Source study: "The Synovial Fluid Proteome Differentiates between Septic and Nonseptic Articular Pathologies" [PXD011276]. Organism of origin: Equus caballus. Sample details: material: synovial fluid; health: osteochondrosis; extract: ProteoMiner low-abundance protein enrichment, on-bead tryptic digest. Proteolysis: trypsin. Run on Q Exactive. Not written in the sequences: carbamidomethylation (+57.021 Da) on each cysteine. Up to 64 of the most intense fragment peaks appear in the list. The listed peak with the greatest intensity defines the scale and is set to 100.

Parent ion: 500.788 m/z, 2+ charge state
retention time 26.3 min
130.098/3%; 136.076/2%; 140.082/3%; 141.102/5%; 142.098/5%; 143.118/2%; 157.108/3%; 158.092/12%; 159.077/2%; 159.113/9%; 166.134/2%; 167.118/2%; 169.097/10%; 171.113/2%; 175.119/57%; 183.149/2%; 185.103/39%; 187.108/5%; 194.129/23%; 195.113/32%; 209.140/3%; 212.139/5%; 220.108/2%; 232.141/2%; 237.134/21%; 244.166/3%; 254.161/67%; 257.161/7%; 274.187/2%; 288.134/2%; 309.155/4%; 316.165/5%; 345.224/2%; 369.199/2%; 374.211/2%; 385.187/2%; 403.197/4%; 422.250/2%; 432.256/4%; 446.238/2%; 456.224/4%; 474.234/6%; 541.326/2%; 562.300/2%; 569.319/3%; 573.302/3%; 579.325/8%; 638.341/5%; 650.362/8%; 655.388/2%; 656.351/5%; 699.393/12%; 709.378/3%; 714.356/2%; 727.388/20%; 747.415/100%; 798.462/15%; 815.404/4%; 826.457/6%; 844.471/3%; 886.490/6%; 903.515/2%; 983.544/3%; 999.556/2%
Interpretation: PRPAFSAVR (secure)
Elemental formula: C45H73N15O11
Calculated monoisotopic mass: 999.5614 Da
Intensity explained: 70%
Neutral mass: 999.561 Da
Cleavage: one end was not made by the enzyme
Residues the ladder does not order: none
Peaks accounted for: 141.102 (int PA-CO), 143.118 (int AV-CO), 157.108 (y1-H2O), 158.092 (y1-NH3), 159.077 (int SA), 169.097 (int PA), 171.113 (int AV), 175.119 (y1), 237.134 (b2-NH3), 254.161 (b2), 257.161 (y2-NH3), 274.187 (y2), 316.165 (int PAF), 345.224 (y3), 374.211 (y7 2+), 403.197 (int PAFS), 422.250 (b4), 432.256 (y4), 474.234 (int PAFSA), 541.326 (a5), 562.300 (y5-NH3), 569.319 (b5), 573.302 (int PAFSAV), 579.325 (y5), 638.341 (b6-H2O), 650.362 (y6), 656.351 (b6), 699.393 (a7), 709.378 (b7-H2O), 727.388 (b7), 747.415 (y7), 798.462 (a8), 826.457 (b8), 886.490 (y8-NH3), 903.515 (y8)